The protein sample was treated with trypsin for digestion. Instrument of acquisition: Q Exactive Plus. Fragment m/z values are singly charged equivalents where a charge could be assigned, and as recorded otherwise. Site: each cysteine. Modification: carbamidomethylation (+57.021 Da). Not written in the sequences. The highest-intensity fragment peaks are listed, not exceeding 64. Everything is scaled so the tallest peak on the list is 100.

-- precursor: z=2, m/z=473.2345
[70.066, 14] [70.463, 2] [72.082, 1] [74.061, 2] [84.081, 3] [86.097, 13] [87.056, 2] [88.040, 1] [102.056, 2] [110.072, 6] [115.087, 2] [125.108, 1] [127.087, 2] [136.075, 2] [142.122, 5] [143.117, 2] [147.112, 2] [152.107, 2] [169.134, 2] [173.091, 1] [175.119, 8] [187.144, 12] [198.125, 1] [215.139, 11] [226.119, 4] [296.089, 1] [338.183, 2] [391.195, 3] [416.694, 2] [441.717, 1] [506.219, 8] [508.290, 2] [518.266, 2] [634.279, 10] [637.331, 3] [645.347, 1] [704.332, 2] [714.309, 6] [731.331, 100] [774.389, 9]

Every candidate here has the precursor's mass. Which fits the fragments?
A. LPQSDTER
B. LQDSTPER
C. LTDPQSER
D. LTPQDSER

Option D, LTPQDSER. The b and y ion matches total 2 for A, 3 for B, 5 for C and 7 for D.

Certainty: 99%
Ion assignments: [(70.066, "P immonium"), (74.061, "T immonium"), (86.097, "L/I immonium"), (88.040, "D immonium"), (102.056, "E immonium"), (175.119, "y1"), (187.144, "a2"), (198.125, "internal-PQ-CO"), (215.139, "b2"), (226.119, "internal-PQ"), (391.195, "y3"), (416.694, "y7 2+"), (506.219, "y4"), (634.279, "y5"), (714.309, "y6-NH3"), (731.331, "y6")]